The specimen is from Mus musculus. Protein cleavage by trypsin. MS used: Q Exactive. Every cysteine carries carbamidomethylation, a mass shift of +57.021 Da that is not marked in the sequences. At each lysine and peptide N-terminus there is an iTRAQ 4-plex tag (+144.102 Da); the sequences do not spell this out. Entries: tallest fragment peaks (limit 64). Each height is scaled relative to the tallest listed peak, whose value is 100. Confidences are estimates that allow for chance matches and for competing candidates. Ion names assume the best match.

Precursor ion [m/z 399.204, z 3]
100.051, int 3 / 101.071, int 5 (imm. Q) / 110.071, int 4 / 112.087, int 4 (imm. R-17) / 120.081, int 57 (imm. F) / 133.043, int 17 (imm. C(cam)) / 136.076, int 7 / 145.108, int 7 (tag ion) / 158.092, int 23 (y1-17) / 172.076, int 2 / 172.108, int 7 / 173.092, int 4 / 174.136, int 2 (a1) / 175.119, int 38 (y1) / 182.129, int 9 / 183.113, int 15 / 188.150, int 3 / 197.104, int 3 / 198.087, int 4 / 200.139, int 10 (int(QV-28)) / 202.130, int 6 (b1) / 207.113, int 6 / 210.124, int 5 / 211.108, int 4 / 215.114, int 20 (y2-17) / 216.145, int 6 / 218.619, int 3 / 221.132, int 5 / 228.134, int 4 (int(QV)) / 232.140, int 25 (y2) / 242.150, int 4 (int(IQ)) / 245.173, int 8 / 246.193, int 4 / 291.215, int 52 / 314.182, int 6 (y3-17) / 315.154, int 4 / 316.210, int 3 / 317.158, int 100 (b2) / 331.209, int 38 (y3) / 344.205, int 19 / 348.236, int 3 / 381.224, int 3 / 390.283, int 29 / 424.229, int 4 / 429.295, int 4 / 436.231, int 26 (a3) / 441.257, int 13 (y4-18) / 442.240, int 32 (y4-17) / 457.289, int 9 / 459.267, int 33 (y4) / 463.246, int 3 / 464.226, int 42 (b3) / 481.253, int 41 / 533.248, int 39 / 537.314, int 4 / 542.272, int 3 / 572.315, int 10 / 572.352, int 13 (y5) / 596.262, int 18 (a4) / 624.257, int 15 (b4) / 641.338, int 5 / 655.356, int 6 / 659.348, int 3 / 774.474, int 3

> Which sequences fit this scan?
GDFCIQVGR
Match probability: 99%

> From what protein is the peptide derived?
Nucleoside diphosphate kinase A (Nme1, P15532), residues 106 to 114 (shared; other genes: 3).

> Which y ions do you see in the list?
y1, y2, y3, y4 and y5.

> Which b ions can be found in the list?
b1, b2, b3 and b4.